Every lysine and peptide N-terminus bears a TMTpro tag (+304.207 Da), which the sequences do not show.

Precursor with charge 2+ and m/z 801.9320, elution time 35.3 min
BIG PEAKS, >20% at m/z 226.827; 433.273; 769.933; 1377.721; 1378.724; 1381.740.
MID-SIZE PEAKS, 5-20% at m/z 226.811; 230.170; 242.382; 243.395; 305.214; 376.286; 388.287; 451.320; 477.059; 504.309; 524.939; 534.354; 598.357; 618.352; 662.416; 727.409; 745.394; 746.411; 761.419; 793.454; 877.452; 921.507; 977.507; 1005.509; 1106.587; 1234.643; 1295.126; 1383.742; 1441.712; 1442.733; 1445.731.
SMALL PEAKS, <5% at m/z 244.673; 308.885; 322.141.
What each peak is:
  451.32 y1
  598.36 y2
  433.27 b1
  504.31 b2
  618.35 b3
  746.41 b4
  877.45 b5
  1005.51 b6
  534.35 y2-CH4SO
  662.42 y3-CH4SO
  793.45 y4-CH4SO
  1106.59 y7-CH4SO
  769.93 prec-CH4SO 2+
  305.21 intact tag
Interpretation: QANQMQM[+15.9949]K
P(correct): 99%
Lower-ranked matches: n/a
Elemental formula: C54[13C]14H117N15[15N]4O20S2
Calculated mass: 1601.8515 Da
Error: -1.3 ppm
Explained intensity: 44%
Cleavages seen: 7 of 7
Protein match: Nucleoid-associated protein Bd3732 (Bd3732, Q6MH31)
Position in protein: 14-21
Taxon: Bdellovibrio bacteriovorus
Measured neutral mass: 1601.849 Da
Residues the ladder does not order: none

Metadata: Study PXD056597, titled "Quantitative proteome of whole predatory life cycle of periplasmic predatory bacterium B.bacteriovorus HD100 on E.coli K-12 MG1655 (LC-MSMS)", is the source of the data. Origin (species): Bdellovibrio bacteriovorus HD100. Sample details: strain: HD100 and K-12 MG1655; material: cell pellet; genotype: wild type; medium: Ca/HEPES buffer. Digestion enzyme: trypsin. MS instrument: Orbitrap Fusion Lumos.